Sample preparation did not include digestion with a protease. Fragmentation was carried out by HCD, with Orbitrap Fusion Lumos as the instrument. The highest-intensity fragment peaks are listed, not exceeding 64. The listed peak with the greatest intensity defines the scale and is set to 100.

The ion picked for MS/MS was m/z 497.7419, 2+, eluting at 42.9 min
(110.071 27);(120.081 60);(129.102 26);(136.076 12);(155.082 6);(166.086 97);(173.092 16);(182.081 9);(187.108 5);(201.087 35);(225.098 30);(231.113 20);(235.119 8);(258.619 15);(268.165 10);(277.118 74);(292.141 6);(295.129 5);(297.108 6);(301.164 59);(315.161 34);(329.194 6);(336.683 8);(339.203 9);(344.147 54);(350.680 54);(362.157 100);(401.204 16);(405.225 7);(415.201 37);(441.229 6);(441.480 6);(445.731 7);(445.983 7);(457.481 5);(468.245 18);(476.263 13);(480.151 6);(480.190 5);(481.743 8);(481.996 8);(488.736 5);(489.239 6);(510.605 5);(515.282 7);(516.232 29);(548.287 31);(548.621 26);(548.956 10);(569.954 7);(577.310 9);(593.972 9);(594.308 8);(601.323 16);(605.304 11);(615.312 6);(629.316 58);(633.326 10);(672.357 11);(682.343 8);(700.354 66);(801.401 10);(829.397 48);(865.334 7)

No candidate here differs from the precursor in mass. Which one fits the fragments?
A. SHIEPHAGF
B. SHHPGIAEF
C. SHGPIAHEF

Answer: B

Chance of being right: 99%
Assigned peaks: y1 = 166.086, y2 = 295.129, y6 = 633.326, b2 = 225.098, b3 = 362.157, b5 = 516.232, b5++ = 258.619, b6 = 629.316, b6++ = 315.161, b7 = 700.354, b7++ = 350.680, b8 = 829.397, b8++ = 415.201, y2-H2O = 277.118, y6-H2O = 615.312, b3-H2O = 344.147, b7-H2O = 682.343, a6 = 601.323, a7 = 672.357, a8 = 801.401, p-H2O++ = 488.736, int PG = 155.082, int AE-CO = 173.092, int AE = 201.087, int HP = 235.119, int PGI = 268.165, int HPG = 292.141, int PGIA = 339.203, int HPGI = 405.225, int PGIAE = 468.245, imm. H = 110.071, imm. F = 120.081, p-H2O++ isotope = 489.239